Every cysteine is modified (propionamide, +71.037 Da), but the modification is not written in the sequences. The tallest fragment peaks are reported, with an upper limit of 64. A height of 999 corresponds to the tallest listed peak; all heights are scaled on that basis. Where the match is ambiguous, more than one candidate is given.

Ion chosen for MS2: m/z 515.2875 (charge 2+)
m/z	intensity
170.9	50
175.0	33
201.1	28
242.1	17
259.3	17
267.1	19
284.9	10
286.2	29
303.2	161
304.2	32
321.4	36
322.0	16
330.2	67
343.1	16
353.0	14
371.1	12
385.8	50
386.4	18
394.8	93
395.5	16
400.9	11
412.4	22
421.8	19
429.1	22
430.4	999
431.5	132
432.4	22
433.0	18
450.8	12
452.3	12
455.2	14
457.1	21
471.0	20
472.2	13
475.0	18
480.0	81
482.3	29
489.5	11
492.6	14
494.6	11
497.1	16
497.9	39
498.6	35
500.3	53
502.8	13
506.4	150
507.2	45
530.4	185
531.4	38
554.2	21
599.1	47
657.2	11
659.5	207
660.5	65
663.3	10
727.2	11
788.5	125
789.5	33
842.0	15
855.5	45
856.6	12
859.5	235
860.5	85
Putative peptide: AVAEEVKQR
Posterior probability: 99%
Modified residues: none
Calculated monoisotopic mass: 1028.5615 Da
Intensity explained: 73%
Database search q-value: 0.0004
Measured neutral mass: 1028.560 Da
Assignments:
175.0	y1
286.2	y2-NH3
303.2	y2
330.2	y5^2
394.8	y6^2
430.4	y7^2
480.0	y8^2
482.3	b5-H2O
500.3	b5
506.4	prec-H2O^2
530.4	y4
531.4	y4 M+1
659.5	y5
660.5	y5 M+1
788.5	y6
789.5	y6 M+1
855.5	b8
856.6	b8 M+1
859.5	y7
860.5	y7 M+1

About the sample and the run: Organism of origin: Eubacterium maltosivorans. The sample: material: cells; time: late exponential phase. Proteins were digested with trypsin. Acquired on LTQ Orbitrap with CID. Low-resolution MS/MS; allow 0.5 m/z on fragment masses.